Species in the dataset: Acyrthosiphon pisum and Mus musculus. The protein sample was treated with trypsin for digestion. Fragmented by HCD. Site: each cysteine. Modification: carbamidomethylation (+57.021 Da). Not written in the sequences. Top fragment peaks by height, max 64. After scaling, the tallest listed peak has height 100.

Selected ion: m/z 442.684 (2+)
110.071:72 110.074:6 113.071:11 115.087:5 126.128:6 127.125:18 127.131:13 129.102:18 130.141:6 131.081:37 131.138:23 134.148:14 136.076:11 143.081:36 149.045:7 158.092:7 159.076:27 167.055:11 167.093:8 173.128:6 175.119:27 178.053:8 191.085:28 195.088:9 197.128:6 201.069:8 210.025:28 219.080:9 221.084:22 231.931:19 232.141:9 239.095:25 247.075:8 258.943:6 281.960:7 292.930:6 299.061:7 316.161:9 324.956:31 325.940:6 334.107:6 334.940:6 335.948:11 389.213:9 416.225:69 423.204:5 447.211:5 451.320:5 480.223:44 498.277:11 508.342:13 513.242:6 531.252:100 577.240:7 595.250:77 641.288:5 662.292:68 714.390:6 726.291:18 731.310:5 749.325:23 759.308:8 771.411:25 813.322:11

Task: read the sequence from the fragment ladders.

For the precursor at m/z 442.684 in charge state 2+, the neutral mass is 883.353 Da.

The y ions, taken from the C-terminus, build up from water plus a proton (19.018):
y1 175.119: +156.101 = R
y3 423.204: +248.085 = perhaps M(+15.99) + T (order unknown)
y4 480.223: +57.019 = G
y5 595.250: +115.027 = D
y6 726.291: +131.041 = M
y7 813.322: +87.031 = S
Step from the final y ion to the whole peptide (MH+): 71.04 = A

The steps fix ASMDG<248.085>R, where a mass stands for residues that they leave open.

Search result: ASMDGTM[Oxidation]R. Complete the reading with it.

248.085 = TM[Oxidation] (calculated 248.083)
Its calculated mass is 883.353 Da, and the precursor gives 883.353.

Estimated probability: 99%
Interpreted peaks:
131.08 a2
158.09 y1-NH3
159.08 b2
175.12 y1
334.11 internal SMD
416.23 y4-CH4SO
423.20 y3
480.22 y4
531.25 y5-CH4SO
577.24 y5-H2O
595.25 y5
662.29 y6-CH4SO
726.29 y6
749.33 y7-CH4SO
813.32 y7